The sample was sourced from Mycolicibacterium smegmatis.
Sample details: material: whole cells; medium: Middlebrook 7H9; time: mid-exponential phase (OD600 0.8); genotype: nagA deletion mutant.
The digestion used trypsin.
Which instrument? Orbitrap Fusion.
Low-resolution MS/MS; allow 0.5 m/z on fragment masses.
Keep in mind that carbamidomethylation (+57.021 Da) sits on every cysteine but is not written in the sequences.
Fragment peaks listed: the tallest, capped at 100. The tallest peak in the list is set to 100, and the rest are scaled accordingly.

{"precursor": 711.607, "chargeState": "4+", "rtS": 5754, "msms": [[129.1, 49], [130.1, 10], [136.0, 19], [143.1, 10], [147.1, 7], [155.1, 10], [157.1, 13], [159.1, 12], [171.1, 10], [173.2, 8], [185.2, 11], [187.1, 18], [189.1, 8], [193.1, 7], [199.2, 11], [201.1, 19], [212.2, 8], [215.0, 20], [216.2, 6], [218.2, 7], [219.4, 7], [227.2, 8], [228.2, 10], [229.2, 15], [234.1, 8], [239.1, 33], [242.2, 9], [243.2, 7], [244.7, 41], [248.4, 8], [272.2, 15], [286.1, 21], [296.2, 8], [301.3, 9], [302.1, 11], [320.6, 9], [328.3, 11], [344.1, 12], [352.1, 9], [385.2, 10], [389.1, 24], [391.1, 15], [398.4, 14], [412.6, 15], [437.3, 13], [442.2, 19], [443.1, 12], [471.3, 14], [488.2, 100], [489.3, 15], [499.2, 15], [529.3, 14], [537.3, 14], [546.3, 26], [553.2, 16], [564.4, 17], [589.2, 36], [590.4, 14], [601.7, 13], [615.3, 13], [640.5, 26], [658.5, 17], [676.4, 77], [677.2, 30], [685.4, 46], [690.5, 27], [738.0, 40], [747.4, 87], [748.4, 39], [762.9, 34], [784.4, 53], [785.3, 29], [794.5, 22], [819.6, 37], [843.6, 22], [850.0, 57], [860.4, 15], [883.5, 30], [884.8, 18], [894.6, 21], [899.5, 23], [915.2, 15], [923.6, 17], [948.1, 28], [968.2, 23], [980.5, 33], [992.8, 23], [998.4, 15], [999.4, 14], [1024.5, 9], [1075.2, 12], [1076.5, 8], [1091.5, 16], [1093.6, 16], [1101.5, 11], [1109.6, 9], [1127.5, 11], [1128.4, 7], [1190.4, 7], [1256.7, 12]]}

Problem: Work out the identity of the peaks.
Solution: y1-H2O (157.1), b2 (239.1), y4^2+ (244.7), y2-H2O (272.2), y3 (391.1), a4 or y4-NH3 (471.3), y4 (488.2), y4 isotope (489.3), b4 (499.2), b10^2+ (564.4), y5 (589.2), y6 (676.4), y6 isotope (677.2), b6 (685.4), y7 (747.4), y7 isotope (748.4), b7 (784.4), b7 isotope (785.3), y15^2+ (794.5), b15^2+ (850.0), y8 (860.4), b8 (883.5), b16^2+ (899.5), y17^2+ (923.6), b17-H2O^2+ (948.1), b9-H2O (980.5), b18^2+ (992.8), b9 (998.4), b10-H2O (1109.6), b10 (1127.5), b10 isotope (1128.4), b11 (1256.7)

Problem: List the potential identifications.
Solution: HTIFGEVVDEESQKVVDAIASTPTDR (99%)

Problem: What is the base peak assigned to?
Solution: That's y4 at m/z 488.2, in other words the last 4 residues (PTDR), charge 1+.